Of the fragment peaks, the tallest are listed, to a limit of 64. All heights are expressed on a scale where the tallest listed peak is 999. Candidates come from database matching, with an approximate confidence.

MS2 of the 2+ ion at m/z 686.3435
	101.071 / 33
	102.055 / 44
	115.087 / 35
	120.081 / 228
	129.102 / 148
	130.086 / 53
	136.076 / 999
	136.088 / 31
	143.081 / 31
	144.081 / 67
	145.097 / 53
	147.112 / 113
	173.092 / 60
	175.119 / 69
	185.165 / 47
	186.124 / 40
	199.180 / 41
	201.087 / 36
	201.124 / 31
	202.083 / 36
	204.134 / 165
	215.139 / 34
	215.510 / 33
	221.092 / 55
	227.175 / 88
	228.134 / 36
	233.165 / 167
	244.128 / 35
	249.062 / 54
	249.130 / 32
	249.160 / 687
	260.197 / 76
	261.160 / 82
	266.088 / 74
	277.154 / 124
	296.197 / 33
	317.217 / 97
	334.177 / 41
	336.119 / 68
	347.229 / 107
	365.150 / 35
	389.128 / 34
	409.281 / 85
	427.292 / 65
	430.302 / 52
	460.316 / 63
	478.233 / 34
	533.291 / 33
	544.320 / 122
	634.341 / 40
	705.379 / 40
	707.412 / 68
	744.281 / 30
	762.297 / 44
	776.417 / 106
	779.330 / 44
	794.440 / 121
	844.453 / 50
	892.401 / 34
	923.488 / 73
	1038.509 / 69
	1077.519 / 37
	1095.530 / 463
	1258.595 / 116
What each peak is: 147.112 y1; 204.134 y2; 317.217 y3; 430.302 y4; 707.412 y6; 794.440 y7; 923.488 y8; 1038.509 y9; 1095.530 y10; 1258.595 y11; 277.154 b2; 334.177 b3; 129.102 y1-H2O; 130.086 y1-NH3; 186.124 y2-H2O; 1077.519 y10-H2O; 249.160 a2; 199.180 int. LL-CO; 221.092 int. YG; 227.175 int. LL; 228.134 int. NL; 336.119 int. YGD; 389.128 int. GDES; 102.055 E immonium; 136.076 Y immonium
First choice: IYGDESYNLLGK
Reliability: confident
Share of listed intensity explained: 62%
Measured neutral mass: 1370.672 Da

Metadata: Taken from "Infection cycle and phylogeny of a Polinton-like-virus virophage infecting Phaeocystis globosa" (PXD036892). The protease used was trypsin. The data were collected using HCD fragmentation.